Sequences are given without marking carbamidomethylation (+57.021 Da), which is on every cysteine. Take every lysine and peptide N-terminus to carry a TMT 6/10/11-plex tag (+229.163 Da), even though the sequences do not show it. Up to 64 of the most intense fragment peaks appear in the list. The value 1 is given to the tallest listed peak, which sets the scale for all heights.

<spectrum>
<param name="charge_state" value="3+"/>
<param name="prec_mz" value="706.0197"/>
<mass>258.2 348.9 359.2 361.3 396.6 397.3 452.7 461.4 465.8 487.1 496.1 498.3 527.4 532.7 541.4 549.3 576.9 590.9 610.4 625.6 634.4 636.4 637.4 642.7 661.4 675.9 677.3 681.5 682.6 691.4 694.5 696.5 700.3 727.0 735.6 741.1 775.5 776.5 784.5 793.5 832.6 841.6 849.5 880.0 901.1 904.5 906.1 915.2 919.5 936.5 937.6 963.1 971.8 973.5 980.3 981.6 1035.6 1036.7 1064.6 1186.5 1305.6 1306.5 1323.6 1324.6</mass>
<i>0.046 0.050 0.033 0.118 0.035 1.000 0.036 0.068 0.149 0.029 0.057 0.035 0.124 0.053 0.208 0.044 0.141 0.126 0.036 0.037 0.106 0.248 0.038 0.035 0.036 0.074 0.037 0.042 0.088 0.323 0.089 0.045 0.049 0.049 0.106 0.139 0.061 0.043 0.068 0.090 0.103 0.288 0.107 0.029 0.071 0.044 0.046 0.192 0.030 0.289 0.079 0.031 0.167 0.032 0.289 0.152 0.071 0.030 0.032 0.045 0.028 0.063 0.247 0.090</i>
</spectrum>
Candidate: ERYDQCVSNVSNFLR
Certainty: high, 99%
Calculated mass: 2115.0370 Da
Precursor error: +0.1 ppm
From protein: Eukaryotic peptide chain release factor GTP-binding subunit (SUP35, P05453)
Organism: Saccharomyces cerevisiae
Precursor neutral mass: 2115.037 Da
Residues whose order the peaks leave open: Y3-D4
Matched peaks: 258.2 -> b(2)^2 | 359.2 -> b(1) | 397.3 -> b(4)^2 | 461.4 -> b(5)^2 | 498.3 -> b(2)-NH3 | 541.4 -> b(6)^2 | 549.3 -> y(4) | 590.9 -> b(7)^2 | 634.4 -> b(8)^2 | 636.4 -> y(5) | 637.4 -> y(5) iso1 | 661.4 -> b(3)-NH3 | 682.6 -> b(9)-H2O^2 | 691.4 -> b(9)^2 | 735.6 -> y(6) | 741.1 -> b(10)^2 | 784.5 -> b(11)^2 | 793.5 -> b(4) | 832.6 -> b(12)-H2O^2 or y(7)-NH3 | 841.6 -> b(12)^2 | 849.5 -> y(7) | 904.5 -> b(5)-NH3 | 915.2 -> b(13)^2 | 936.5 -> y(8) | 937.6 -> y(8) iso1 | 971.8 -> b(14)^2 | 1035.6 -> y(9) | 1036.7 -> y(9) iso1 | 1323.6 -> y(11) | 1324.6 -> y(11) iso1

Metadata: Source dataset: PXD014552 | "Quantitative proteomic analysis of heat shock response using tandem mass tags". The sample is from Saccharomyces cerevisiae. Conditions of this sample: run type: fraction series; method: TMT 2-plex, multinotch SPS-MS3, Orbitrap Fusion; fraction: super-fraction 12. Low-resolution MS/MS; allow 0.5 m/z on fragment masses.